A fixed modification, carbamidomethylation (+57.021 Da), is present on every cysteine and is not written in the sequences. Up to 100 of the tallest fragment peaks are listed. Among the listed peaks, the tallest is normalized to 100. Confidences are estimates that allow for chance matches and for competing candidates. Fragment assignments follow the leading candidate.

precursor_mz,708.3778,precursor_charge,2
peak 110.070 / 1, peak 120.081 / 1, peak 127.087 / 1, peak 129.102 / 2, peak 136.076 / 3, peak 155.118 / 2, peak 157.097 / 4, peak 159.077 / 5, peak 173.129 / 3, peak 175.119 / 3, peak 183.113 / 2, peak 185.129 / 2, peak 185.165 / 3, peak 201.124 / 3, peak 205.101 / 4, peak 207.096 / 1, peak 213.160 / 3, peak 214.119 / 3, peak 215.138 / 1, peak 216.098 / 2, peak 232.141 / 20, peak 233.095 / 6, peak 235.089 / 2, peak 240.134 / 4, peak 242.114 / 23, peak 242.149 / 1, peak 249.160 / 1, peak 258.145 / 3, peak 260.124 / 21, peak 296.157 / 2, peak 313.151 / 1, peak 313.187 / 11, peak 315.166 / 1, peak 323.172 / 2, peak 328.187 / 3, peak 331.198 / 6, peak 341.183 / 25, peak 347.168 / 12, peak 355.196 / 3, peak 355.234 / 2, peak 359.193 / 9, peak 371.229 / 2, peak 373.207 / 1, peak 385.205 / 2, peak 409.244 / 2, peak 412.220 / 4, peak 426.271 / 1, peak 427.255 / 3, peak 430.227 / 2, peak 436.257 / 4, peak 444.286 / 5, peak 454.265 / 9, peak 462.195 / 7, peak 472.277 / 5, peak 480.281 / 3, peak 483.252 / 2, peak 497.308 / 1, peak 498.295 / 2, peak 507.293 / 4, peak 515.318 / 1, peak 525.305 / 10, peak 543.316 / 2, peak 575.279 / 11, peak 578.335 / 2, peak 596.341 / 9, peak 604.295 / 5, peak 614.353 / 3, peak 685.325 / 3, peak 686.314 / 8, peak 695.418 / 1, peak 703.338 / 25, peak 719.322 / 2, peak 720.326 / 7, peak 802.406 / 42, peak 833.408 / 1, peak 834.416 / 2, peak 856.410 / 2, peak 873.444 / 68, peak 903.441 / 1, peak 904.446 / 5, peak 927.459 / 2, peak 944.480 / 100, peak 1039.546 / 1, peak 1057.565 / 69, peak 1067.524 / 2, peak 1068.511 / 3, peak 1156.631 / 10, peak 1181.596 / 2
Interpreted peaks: y1 +R (175.119); y2 +G (232.141); y3 +D (347.168); y4 +D (462.195); y5 +L (575.279); y6 +Q (703.338); y7 +V (802.406); y8 +A (873.444); y9 +A (944.480); y10 +L (1057.565); y11 +V (1156.631); b2 +TG (159.077); b3 +T (260.124); b4 +V (359.193); b5 +L (472.277); b6 +A (543.316); b7 +A (614.353); y6-H2O (685.325); y6-NH3 (686.314); y8-NH3 (856.410); y9-NH3 (927.459); y10-H2O (1039.546); b3-H2O (242.114); b4-H2O (341.183); b5-H2O (454.265); b6-H2O (525.305); b7-H2O (596.341); a4 (331.198); a5 (444.286); a6 (515.318); int(TV-CO) (173.129); int(TV-H2O) (183.113); int(LA) (185.129); int(VL-CO) (185.165); int(TV) (201.124); int(VL) (213.160); int(GTV-H2O) (240.134); int(QL) (242.149); int(GTV) (258.145); int(VLAA) (355.234); int(GTVL) (371.229)
Shortlist:
1) TGTVLAAVQLDDGR - confident
Modified residues: none
Molecular formula: C59H102N18O22
Theoretical neutral mass: 1414.7416 Da
Share of listed intensity explained: 82%
Backbone bonds with an ion: 12 of 13
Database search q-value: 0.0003
Observed mass: 1414.741 Da

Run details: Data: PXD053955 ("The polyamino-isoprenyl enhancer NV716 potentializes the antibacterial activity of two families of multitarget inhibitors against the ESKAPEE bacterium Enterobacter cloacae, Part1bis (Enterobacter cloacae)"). Source organism: Enterobacter cloacae. Recorded for this sample: strain: ATCC 23355; material: cell lysate; extract: streptavidin enrichment of click-labelled proteins. The peptides result from digestion with trypsin. Recorded on Q Exactive Plus. Peaks come from MaxQuant's processed lists, in which most multiply charged fragments are given as 1+.